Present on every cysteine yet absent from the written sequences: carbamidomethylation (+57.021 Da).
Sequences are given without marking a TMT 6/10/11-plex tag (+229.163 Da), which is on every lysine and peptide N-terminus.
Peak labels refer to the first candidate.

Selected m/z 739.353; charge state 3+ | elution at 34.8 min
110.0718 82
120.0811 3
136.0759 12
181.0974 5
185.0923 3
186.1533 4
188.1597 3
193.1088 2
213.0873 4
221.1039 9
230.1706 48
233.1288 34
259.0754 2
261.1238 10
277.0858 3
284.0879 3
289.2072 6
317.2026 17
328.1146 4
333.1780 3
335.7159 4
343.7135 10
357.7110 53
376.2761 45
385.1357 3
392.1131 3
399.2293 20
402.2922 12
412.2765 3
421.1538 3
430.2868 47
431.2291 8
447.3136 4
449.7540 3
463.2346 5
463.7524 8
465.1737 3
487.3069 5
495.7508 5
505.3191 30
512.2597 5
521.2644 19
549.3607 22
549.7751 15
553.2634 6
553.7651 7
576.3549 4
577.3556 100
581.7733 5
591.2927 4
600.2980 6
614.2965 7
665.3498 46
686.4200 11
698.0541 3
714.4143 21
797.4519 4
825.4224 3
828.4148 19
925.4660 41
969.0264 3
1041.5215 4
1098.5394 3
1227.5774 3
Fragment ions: 110.0718 = immonium H | 120.0811 = immonium F | 136.0759 = immonium Y | 230.1706 = cleaved tag | 233.1288 = internal-PY-CO | 259.0754 = internal-M(+15.99)E-H2O | 261.1238 = internal-PY | 277.0858 = internal-M(+15.99)E | 289.2072 = a1 | 317.2026 = b1 | 333.1780 = y3++ | 357.7110 = b4++ | 376.2761 = y1 | 392.1131 = internal-M(+15.99)ED | 402.2922 = a2 | 412.2765 = b2-H2O | 421.1538 = internal-PYC | 430.2868 = b2 | 431.2291 = b5++ | 463.2346 = y5++ | 487.3069 = y2-H2O | 495.7508 = b6++ | 505.3191 = y2 | 549.3607 = a3 | 553.2634 = b7++ | 553.7651 = b7++ 13C | 577.3556 = b3 | 581.7733 = b8++ | 665.3498 = y3 | 686.4200 = a4 | 714.4143 = b4 | 797.4519 = b5-CH4SO | 828.4148 = y4 | 925.4660 = y5 | 1041.5215 = b7-CH4SO | 1098.5394 = b8-CH4SO
Interpretation: SLFHM(+15.99)EDGEPYCEK
Estimated probability: 99%
Competing matches: none found
Intensity explained: 82% | From protein: LIM domain-binding protein 3 (Ldb3, Q9JKS4) | Species: Mus musculus | Observed mass: 2215.037 Da | Peptide ends: one end was not made by the enzyme

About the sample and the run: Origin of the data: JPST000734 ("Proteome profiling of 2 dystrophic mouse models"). The sample under study is from Mus musculus. Conditions of this sample: strain: C57BL/6 background; material: tibialis anterior muscle; health: mixed: healthy and Duchenne muscular dystrophy models; time: 80 weeks of age; multiplexed genotypes: wild type, mdx, mdx52 (3 mice each); fraction: IEF fraction 45. Peptides were produced with trypsin as the protease. Tandem mass spectra were obtained on Q Exactive by means of HCD fragmentation.